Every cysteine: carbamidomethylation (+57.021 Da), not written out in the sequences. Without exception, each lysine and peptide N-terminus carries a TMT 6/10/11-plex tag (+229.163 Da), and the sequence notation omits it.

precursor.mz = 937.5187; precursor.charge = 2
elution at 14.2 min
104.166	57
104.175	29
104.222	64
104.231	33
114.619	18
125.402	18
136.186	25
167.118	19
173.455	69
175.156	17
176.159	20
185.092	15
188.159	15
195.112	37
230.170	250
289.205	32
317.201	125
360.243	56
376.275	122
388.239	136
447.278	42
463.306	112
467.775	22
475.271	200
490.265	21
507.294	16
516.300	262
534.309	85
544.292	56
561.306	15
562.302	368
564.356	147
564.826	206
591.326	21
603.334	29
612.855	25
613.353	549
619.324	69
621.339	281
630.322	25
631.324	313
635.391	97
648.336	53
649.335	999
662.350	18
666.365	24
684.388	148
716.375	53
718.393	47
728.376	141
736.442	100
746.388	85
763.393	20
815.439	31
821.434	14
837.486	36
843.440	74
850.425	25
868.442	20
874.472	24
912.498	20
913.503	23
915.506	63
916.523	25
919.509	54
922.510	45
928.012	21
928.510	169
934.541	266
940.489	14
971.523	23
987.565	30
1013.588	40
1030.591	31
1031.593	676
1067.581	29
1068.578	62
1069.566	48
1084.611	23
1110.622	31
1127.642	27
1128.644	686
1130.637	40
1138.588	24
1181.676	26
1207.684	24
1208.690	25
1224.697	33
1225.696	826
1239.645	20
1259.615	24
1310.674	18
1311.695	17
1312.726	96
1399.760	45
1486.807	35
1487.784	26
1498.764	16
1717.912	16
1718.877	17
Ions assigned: 167.118: int PP-CO; 185.092: int SP; 195.112: int PP; 230.170: whole tag; 289.205: a1; 317.201: b1; 360.243: a2; 376.275: y1; 388.239: b2; 447.278: a3; 463.306: y2; 467.775: y7++; 475.271: b3; 490.265: int PPPPT; 507.294: y8-H2O++; 516.300: y8++; 534.309: a4; 544.292: b4-H2O; 562.302: b4; 564.356: y3; 564.826: y9++; 613.353: y10++; 621.339: a5; 631.324: b5-H2O; 635.391: y4; 649.335: b5; 718.393: a6; 728.376: b6-H2O; 736.442: y5; 746.388: b6; 837.486: y6; 843.440: b7; 912.498: a8; 916.523: y7-H2O; 928.510: parent-H2O++; 934.541: y7; 940.489: b8; 1013.588: y8-H2O; 1031.593: y8; 1128.644: y9; 1138.588: b10; 1207.684: y10-H2O; 1208.690: y10-H2O 13C; 1225.696: y10; 1239.645: b11; 1310.674: b12; 1312.726: y11; 1399.760: y12; 1498.764: b14
Best match: SASSSPPPPTTATSK (near certain)
PTMs: only the fixed ones
Error: +1.6 ppm
Share of listed intensity explained: 82%
From protein: Magnesium-protoporphyrin IX monomethyl ester [oxidative] cyclase, chloroplastic (CRD1, Q9M591)
Location: 38-52
Protein's organism: Arabidopsis thaliana
Residues whose order the peaks leave open: none

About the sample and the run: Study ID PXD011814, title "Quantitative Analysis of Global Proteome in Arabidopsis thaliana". Material from Arabidopsis thaliana was analysed. Recorded for this sample: material: seedling. Protein digestion was performed with trypsin. These are HCD spectra acquired on Q Exactive.